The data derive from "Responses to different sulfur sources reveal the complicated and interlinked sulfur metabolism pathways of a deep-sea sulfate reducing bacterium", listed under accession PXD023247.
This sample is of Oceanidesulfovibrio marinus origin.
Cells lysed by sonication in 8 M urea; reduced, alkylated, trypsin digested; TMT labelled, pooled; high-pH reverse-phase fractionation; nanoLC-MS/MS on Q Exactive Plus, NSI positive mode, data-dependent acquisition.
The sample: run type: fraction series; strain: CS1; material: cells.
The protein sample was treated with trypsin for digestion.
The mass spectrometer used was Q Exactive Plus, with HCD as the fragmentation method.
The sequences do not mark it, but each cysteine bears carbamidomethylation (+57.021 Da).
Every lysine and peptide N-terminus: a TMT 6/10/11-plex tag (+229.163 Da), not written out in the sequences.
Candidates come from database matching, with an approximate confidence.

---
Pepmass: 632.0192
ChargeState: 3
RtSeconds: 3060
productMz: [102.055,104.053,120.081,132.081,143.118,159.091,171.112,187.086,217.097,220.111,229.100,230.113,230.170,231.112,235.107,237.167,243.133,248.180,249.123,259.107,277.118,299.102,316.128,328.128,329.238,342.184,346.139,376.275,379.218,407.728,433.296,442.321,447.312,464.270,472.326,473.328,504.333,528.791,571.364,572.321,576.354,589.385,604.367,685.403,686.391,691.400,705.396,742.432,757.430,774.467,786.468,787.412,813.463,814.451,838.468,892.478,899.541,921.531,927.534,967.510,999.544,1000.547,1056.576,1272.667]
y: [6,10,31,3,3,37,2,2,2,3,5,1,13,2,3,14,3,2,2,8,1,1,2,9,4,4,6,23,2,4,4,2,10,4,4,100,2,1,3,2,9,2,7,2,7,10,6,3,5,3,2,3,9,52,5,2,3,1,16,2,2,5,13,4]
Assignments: y1 +K 376.275 | y2 +P 473.328 | y2²⁺ 237.167 | y3 +M 604.367 | y4 +S 691.400 | y5 +F 838.468 | y6 +E 967.510 | b1 +V 329.238 | b2 +L 442.321 | b3 +E 571.364 | b4 +D 686.391 | b5 +A 757.430 | b6 +G 814.451 | b7 +I 927.534 | b8 +E 1056.576 | b10-H2O 1272.667 | a7 899.541 | int(GI-CO) 143.118 | int(GI) 171.112 | int(FS-H2O) 217.097 | int(MP) 229.100 | int(FS) 235.107 | int(LE) 243.133 | int(EF-CO) 249.123 | int(EF-H2O) 259.107 | int(EF) 277.118 | immonium E 102.055 | immonium M 104.053 | immonium F 120.081 | whole tag 230.170
Peptide: VLEDAGIEFSMPK
Chance of being right: 99%
Theoretical neutral mass: 1893.0323 Da; Precursor mass error: +1.8 ppm; Bonds covered: 12 of 12; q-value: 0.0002